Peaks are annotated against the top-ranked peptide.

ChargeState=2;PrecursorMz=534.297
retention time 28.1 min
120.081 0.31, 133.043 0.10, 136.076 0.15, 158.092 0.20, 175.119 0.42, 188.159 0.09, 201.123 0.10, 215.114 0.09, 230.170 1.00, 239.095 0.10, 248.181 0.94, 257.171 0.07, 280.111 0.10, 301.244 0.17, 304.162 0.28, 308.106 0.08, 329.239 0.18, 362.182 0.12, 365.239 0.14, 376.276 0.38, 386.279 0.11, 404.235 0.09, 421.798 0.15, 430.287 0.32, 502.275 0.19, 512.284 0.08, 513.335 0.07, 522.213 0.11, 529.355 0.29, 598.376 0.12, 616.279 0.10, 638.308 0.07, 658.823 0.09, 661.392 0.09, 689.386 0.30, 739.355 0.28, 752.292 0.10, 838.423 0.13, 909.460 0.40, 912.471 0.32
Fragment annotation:
- y1 +R, 175.12
- y5, 638.31
- y6 +T, 739.36
- b1 +[TMT6plex]-V, 329.24
- b2 +T, 430.29
- b3 +V, 529.36
- b4 +C[Carbamidomethyl], 689.39
- y1-NH3, 158.09
- y2-NH3, 215.11
- y3-NH3, 362.18
- y4-NH3, 522.21
- a1, 301.24
- a4, 661.39
- imm F, 120.08
- imm C(cam), 133.04
- whole tag, 230.17
Shortlist:
1. [TMT6plex]-VTVC[Carbamidomethyl]FGR, 0.99
PTMs: a TMT 6/10/11-plex tag on the N-terminus and carbamidomethylation on C4 | Formula: C44[13C]4H79N12[15N]O12S | Bonds covered: 5 of 6 | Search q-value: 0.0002 | Neutral mass: 1066.579 Da | Residues whose order the peaks leave open: F5-G6

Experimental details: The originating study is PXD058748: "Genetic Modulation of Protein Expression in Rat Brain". The sample originates from Rattus norvegicus. The peptides result from digestion with trypsin. Precursors were fragmented using HCD; instrument: Orbitrap Fusion.